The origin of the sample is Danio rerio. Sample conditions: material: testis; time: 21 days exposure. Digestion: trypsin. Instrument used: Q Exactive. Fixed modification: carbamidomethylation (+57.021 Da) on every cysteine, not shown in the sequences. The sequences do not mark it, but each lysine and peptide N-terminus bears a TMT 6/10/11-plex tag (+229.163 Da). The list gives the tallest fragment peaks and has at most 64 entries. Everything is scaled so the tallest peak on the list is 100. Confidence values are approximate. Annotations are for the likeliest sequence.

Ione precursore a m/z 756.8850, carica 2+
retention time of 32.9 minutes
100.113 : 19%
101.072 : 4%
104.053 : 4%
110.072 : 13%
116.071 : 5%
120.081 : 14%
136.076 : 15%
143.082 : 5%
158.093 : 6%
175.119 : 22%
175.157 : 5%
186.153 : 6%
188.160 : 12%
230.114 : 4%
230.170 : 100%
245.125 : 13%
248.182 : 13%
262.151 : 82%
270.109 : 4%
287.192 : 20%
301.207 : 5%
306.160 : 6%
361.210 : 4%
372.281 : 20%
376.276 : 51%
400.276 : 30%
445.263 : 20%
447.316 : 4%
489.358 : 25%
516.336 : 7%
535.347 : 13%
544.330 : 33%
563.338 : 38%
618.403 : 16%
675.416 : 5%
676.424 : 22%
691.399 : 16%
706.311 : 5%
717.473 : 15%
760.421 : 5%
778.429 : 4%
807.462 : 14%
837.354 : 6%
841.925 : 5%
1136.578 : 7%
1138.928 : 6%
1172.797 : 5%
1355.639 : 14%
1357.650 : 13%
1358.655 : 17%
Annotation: imm M at 104.053, imm Y at 136.076, y1-NH3 at 158.093, y1 at 175.119, intact tag at 230.170, y2-NH3 at 245.125, y2 at 262.151, b1 at 287.192, a2 at 372.281, b2 at 400.276, a3 at 535.347, b3 at 563.338, b4 at 676.424, y7 at 706.311, b5 at 807.462, y8 at 837.354
Potential peptides:
1. GLYIMGGNTDSR | 0.99
Chemical formula: C61[13C]4H106N17[15N]O21S | Matched intensity: 51% | Cleavages seen: 7 of 11 | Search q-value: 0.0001 | Protein match: Uncharacterized protein isoform X1 (si:dkey-4e7.3, A0A8M2BES5) | Protein's organism: Danio rerio | Order not shown by the fragments: G6-D10